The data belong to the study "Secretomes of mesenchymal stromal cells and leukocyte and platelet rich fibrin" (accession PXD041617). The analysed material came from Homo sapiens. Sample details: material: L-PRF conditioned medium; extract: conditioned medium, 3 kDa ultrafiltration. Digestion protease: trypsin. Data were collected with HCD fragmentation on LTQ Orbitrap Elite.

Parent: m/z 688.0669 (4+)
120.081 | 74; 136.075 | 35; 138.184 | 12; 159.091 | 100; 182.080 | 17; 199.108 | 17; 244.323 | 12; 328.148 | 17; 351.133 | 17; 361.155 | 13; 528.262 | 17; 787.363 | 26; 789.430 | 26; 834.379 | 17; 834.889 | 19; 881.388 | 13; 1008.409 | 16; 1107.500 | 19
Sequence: TPEVTC[Carbamidomethyl]VVVDVSHEDPEVQFNWY
Estimated confidence: 90%
Mods: carbamidomethylation on C6
Molecular formula: C123H177N29O41S
Monoisotopic mass: 2748.2377 Da
Error: +0.3 ppm
Share of listed intensity explained: 71%
Organism: Homo sapiens
Observed mass: 2748.238 Da
Peaks accounted for:
m/z 120.081: F immonium
m/z 136.075: Y immonium
m/z 159.091: W immonium
m/z 182.080: y1
m/z 199.108: b2
m/z 328.148: b3
m/z 361.155: int(VTC[Carbamidomethyl])
m/z 528.262: b5
m/z 787.363: b7
m/z 834.379: b15^2